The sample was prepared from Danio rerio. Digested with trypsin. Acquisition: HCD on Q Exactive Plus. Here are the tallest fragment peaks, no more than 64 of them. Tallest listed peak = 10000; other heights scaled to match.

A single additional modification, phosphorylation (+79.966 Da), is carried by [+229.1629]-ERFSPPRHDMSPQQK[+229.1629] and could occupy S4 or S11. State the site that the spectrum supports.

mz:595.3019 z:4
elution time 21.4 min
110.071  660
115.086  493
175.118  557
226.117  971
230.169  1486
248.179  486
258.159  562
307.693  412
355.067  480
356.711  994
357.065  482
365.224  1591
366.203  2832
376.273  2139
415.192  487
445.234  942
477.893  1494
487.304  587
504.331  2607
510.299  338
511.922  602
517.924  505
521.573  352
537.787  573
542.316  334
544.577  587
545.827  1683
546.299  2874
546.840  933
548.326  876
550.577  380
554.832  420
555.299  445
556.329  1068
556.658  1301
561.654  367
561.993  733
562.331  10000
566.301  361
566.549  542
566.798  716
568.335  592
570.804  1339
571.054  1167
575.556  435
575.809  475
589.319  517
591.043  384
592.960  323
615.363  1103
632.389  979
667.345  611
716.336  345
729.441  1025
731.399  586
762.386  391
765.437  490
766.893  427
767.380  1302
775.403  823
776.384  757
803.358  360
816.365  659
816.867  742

The modification lies on S4, hence [+229.1629]-ERFS[+79.9663]PPRHDMSPQQK[+229.1629]. The ion evidence from b4²⁺ at 415.192, b9³⁺ at 477.893 and y11²⁺ at 775.403 matches a modified S4 and not a modification on S11.

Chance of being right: 99%
Fragment ions:
376.273: y1
504.331: y2
632.389: y3
729.441: y4
365.224: y4²⁺
775.403: y11²⁺
258.159: b2²⁺
415.192: b4²⁺
716.336: b9²⁺
477.893: b9³⁺
521.573: b10³⁺
487.304: y2-NH3
615.363: y3-NH3
356.711: y4-NH3²⁺
766.893: y11-NH3²⁺
731.399: b4-H3PO4
366.203: b4-H3PO4²⁺
667.345: b9-H3PO4²⁺
776.384: b11-H3PO4²⁺
816.365: b11-H2O²⁺
570.804: p-H3PO4⁴⁺
591.043: p-NH3⁴⁺
110.071: imm. H
230.169: whole tag
571.054: p-H3PO4⁴⁺ 13C
816.867: b11-H2O²⁺ 13C